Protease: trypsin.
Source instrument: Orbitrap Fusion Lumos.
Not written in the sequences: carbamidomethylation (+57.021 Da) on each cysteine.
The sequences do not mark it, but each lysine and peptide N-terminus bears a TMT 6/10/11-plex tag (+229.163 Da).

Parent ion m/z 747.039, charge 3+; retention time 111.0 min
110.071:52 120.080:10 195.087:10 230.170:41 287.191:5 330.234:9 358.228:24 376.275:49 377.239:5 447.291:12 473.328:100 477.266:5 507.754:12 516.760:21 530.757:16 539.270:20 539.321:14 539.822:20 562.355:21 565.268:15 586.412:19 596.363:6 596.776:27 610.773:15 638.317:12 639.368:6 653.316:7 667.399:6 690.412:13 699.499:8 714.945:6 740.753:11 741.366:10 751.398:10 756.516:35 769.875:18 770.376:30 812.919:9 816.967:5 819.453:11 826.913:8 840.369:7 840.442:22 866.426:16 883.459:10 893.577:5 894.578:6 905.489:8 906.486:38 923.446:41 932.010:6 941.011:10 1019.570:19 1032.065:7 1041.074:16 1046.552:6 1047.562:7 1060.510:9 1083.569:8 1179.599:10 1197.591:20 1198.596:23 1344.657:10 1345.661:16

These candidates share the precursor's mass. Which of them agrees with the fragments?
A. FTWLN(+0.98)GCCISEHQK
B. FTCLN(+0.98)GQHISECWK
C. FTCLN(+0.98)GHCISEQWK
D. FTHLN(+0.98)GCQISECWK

Answer: C

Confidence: 0.99
Peak annotations: Imm-H at 110.07, Imm-F at 120.08, tag ion at 230.17, y1+ at 376.28, b1+ at 377.24, b7++ at 530.76, y2+ at 562.36, b8++ at 610.77, b3+ at 638.32, y3+ at 690.41, prec-NH3+++ at 741.37, b4+ at 751.40, y4+ at 819.45, b5+ at 866.43, y5+ at 906.49, b6+ at 923.45, y6+ at 1019.57, b7+ at 1060.51, y7+ at 1179.60